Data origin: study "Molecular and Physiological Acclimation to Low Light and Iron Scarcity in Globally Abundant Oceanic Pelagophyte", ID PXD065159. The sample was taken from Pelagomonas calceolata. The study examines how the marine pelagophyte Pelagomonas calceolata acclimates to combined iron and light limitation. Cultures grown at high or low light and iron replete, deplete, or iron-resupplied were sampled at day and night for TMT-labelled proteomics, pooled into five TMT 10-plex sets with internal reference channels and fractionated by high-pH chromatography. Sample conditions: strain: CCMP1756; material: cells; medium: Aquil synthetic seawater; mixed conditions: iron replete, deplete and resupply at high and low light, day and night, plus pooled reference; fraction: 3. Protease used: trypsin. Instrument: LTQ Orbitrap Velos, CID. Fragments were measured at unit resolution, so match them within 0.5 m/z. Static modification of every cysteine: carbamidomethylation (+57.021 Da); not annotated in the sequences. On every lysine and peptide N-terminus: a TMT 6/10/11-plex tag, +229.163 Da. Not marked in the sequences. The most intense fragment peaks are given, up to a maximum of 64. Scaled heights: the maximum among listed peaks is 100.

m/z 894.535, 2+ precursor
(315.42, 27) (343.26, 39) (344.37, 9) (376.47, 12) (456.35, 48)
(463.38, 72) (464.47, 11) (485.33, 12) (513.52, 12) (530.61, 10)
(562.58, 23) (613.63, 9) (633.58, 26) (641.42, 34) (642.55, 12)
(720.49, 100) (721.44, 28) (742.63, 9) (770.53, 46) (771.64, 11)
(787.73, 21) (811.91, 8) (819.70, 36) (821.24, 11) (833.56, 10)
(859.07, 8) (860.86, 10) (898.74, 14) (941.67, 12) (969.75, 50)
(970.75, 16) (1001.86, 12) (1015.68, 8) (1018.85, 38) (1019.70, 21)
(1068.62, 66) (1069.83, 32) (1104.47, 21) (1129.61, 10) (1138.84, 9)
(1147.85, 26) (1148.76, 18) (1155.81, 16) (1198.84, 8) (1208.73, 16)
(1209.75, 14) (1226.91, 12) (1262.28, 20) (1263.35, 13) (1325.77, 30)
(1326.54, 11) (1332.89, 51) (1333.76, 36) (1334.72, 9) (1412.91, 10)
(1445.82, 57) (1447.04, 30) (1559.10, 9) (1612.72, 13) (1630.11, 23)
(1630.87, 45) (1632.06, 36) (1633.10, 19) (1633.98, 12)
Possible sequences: {"IIGQEQAVSAVSK": 0.99}
Elemental formula: C73[13C]8H140N18[15N]2O24
Explained intensity: 72%
Bonds covered: 12 of 12
Organism: Pelagomonas calceolata
Residues the ladder does not order: none
Fragment assignments: {"315.42": "a1", "343.26": "b1", "376.47": "y1", "456.35": "b2", "463.38": "y2", "464.47": "y2 isotope", "485.33": "a3", "513.52": "b3", "562.58": "y3", "613.63": "a4", "633.58": "y4", "641.42": "b4", "642.55": "b4 isotope", "720.49": "y5", "721.44": "y5 isotope", "742.63": "a5", "770.53": "b5", "771.64": "b5 isotope", "819.70": "y6", "898.74": "b6", "941.67": "a7", "969.75": "b7", "970.75": "b7 isotope", "1018.85": "y8", "1019.70": "y8 isotope", "1068.62": "b8", "1129.61": "y9-H2O", "1138.84": "b9-NH3", "1147.85": "y9", "1148.76": "y9 isotope", "1155.81": "b9", "1208.73": "b10-H2O", "1226.91": "b10", "1325.77": "b11", "1332.89": "y11", "1333.76": "y11 isotope", "1412.91": "b12", "1445.82": "y12"}